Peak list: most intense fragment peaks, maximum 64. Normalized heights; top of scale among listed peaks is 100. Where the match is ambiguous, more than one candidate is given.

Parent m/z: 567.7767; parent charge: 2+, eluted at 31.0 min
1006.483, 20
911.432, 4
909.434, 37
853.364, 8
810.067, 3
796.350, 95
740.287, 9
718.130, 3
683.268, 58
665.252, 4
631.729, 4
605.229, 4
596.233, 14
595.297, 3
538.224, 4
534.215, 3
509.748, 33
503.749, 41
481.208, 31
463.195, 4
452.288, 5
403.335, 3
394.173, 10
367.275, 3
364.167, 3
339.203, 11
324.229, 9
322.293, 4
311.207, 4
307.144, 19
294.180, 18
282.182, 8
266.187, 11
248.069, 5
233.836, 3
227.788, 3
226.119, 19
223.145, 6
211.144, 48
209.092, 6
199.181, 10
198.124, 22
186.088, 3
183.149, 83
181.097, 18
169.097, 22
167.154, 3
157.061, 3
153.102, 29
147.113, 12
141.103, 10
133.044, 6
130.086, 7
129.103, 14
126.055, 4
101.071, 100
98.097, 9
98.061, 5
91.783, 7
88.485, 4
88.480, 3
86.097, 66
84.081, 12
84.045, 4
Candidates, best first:
1. (cam)-APILSDSSC(cam)K (80%)
Ions assigned:
84.081  Imm-K-NH3
86.097  Imm-L/I
101.071  a1
129.103  y1-H2O
130.086  y1-NH3
133.044  Imm-C(cam)
147.113  y1
183.149  int PI-CO
198.124  a2
211.144  int PI
226.119  b2
248.069  int SC(cam)
307.144  y2
311.207  a3
324.229  int PIL
339.203  b3
394.173  y3
452.288  b4
463.195  y4-H2O
481.208  y4
503.749  y9++
596.233  y5
665.252  y6-H2O
683.268  y6
796.350  y7
909.434  y8
1006.483  y9

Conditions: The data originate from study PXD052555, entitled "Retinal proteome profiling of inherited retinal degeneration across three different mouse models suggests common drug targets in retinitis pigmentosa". The sample was obtained from Mus musculus. Frozen retinas ground in liquid nitrogen, lysed in SDC buffer, reduced with TCEP, alkylated with chloroacetamide, digested with Lys-C and trypsin, desalted on C18; label-free DDA LC-MS/MS on Q Exactive, MaxQuant/MaxLFQ quantification. Conditions of this sample: material: retina; genotype: wild type; health: healthy; time: postnatal day 38; setting: dark rearing to postnatal day 28, then cyclic light rearing for 9 days; sex: male. The peptides come from proteins digested with trypsin. Instrument = Q Exactive; fragmentation = HCD.